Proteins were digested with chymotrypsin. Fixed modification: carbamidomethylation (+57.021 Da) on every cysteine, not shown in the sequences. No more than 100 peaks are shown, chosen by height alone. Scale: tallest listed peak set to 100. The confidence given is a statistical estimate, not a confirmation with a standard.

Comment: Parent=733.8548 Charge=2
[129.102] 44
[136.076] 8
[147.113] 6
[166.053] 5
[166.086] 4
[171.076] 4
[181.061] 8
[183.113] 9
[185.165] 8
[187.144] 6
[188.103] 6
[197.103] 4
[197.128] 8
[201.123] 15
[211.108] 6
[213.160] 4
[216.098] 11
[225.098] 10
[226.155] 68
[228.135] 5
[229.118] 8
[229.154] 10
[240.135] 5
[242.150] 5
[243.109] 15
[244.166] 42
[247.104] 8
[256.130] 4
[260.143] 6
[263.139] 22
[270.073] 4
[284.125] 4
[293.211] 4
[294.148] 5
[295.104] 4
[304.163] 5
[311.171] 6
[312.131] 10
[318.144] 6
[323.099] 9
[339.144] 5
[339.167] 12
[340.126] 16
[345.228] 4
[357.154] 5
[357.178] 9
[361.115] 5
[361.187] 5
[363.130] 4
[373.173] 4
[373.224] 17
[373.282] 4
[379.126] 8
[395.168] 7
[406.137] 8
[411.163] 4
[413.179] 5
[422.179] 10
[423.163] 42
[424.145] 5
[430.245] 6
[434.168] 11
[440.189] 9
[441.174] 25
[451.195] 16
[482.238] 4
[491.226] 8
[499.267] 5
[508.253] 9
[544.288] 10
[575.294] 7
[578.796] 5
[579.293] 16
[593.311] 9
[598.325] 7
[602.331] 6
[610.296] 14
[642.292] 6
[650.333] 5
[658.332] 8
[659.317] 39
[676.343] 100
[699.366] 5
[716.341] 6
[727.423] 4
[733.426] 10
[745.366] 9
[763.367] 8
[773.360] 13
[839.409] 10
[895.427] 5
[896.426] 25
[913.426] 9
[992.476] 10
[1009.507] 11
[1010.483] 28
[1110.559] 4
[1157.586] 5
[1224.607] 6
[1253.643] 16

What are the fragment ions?
247.104 → y2
451.195 → y4
579.293 → y5
676.343 → y6
839.409 → y7
896.426 → y8
1009.507 → y9
1110.559 → y10
1224.607 → y11
243.109 → b2
357.154 → b3
434.168 → y4-17
659.317 → y6-17
992.476 → y9-17
225.098 → b2-18
339.144 → b3-18
340.126 → b3-17
440.189 → b4-18
441.174 → b4-17
610.296 → b6-18
773.360 → b7-18
318.144 → internal GYP
373.224 → internal PKF
430.245 → internal PKFG
544.288 → internal PKFGN
136.076 → imm Y

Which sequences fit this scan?
QNNTIGYPKFGNN (almost certain, 99%)

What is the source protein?
Mitochondrial-processing peptidase subunit alpha (mppa-1, Q95XN2), residues 205 to 217.

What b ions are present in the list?
b2 and b3.

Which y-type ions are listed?
y2, y4, y5, y6, y7, y8, y9, y10 and y11.

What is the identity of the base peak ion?
The peak at m/z 676.343 is y6: the last 6 residues (PKFGNN), charge 1+.